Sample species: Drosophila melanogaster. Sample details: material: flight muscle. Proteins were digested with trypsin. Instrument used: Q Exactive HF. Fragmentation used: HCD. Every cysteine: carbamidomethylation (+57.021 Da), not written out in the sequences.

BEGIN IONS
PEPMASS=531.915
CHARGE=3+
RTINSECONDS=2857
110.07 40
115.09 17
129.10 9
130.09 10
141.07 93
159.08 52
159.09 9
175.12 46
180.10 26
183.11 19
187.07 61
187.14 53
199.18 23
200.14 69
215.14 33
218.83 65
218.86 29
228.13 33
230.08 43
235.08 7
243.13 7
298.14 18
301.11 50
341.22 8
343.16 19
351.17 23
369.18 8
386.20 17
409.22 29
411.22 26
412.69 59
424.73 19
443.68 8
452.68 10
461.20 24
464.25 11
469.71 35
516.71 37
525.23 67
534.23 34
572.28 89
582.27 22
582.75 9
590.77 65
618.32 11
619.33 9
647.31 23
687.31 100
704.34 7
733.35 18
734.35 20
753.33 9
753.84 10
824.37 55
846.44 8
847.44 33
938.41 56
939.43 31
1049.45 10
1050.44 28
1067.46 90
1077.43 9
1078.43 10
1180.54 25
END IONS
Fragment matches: 175.12 = y(1) | 409.22 = y(3) | 572.28 = y(4) | 687.31 = y(5) | 824.37 = y(6) | 412.69 = y(6)^2+ | 938.41 = y(7) | 469.71 = y(7)^2+ | 1067.46 = y(8) | 534.23 = y(8)^2+ | 1180.54 = y(9) | 590.77 = y(9)^2+ | 647.31 = y(10)^2+ | 704.34 = y(11)^2+ | 187.07 = b(2) | 301.11 = b(3) | 461.20 = y(7)-NH3^2+ | 1049.45 = y(8)-H2O | 1050.44 = y(8)-NH3 | 525.23 = y(8)-H2O^2+ | 582.27 = y(9)-NH3^2+ | 753.33 = b(7)-NH3 | 159.08 = a(2) | 200.14 = internal-NL-CO | 215.14 = internal-IE-CO | 228.13 = internal-NL | 230.08 = internal-DN | 243.13 = internal-IE | 341.22 = internal-NLI | 343.16 = internal-DNL | 110.07 = imm. H
Peptide candidates:
1. ADNLIENHDYSFR [99%]
Mods: none; Molecular formula: C69H100N20O24; Calculated monoisotopic mass: 1592.7219 Da; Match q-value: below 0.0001; Protein match: Bent, isoform F (bt, D1YSG0); Residues: 5430-5442; Precursor neutral mass: 1592.723 Da; Residues the ladder does not order: A1-D2, S11-F12